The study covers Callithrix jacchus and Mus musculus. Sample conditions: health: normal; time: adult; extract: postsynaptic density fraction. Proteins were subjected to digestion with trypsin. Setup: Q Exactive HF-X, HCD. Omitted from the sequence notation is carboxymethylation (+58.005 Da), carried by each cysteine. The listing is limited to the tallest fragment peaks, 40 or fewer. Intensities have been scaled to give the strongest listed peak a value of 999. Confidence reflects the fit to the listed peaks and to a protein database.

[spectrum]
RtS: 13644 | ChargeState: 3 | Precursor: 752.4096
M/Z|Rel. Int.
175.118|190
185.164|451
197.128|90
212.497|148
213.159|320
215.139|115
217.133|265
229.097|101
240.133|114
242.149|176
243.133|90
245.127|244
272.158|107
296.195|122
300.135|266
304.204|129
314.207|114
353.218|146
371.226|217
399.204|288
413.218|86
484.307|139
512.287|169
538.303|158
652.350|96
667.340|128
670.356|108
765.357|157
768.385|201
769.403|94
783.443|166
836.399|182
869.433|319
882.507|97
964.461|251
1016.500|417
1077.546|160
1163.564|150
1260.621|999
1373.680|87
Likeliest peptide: IVSALPMAVLPFFTTEVTYR
Confidence: confident, 99%
PTMs: none; Chemical formula: C107H167N23O28S; Monoisotopic mass: 2254.2072 Da; Precursor mass error: -0.1 ppm; Cleavages seen: 13 of 19; Order not fixed by the main ion series: I1-V2, S3-A4, P6-A8, V17-Y19
Explained peaks: 1260.621 is y10, 185.164 is a2, 1016.500 is y8, 213.159 is b2, 869.433 is y7, 399.204 is int. PMAV, 300.135 is int. PMA, 217.133 is int. PF-CO, 245.127 is int. PF, 371.226 is b4, 768.385 is y6, 175.118 is y1, 512.287 is int. PMAVL, 783.443 is b8, 538.303 is y4, 1163.564 is y9, 353.218 is b4-H2O, 484.307 is b5, 667.340 is y5, 272.158 is int. SAL, 882.507 is b9, 413.218 is int. ALPM